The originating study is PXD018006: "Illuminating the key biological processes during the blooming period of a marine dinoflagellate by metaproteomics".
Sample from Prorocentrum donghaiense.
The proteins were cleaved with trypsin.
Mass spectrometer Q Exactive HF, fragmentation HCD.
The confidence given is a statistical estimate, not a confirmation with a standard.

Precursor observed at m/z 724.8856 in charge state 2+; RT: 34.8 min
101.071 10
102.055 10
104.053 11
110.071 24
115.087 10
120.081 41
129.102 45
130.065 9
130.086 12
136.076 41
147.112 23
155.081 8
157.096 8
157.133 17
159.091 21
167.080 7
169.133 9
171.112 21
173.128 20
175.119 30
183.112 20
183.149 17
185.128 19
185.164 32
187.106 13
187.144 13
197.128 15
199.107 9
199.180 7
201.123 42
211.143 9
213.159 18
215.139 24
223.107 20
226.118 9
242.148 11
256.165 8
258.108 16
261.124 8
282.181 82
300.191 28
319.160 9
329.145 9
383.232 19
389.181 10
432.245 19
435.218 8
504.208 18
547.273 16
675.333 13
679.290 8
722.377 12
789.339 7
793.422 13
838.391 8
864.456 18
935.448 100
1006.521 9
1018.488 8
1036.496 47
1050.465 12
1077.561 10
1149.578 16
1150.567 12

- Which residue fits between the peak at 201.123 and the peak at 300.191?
  The residue matching the gap of 99.068 is valine (V), residue mass 99.068.

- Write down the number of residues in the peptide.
  13 residues.

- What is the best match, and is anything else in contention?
  ISVITPYQDIGDK - 0.99

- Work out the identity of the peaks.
  y1 147.11
y3 319.16
y4 432.25
y5 547.27
y6 675.33
y7 838.39
y8 935.45
y9 1036.50
y10 1149.58
b2 201.12
b3 300.19
y1-H2O 129.10
y1-NH3 130.09
y9-H2O 1018.49
b2-H2O 183.11
b3-H2O 282.18
a2 173.13
int(IG) 171.11
int(VI-CO) 185.16
int(SV) 187.11
int(IT-CO) 187.14
int(IT-H2O) 197.13
int(TP) 199.11
int(VI) 213.16
int(IT) 215.14
int(PY) 261.12
int(PYQ) 389.18
int(PYQD) 504.21
Q immonium 101.07
Y immonium 136.08

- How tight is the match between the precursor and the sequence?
  The deviation from the calculated m/z of 724.8852 is +0.5 ppm.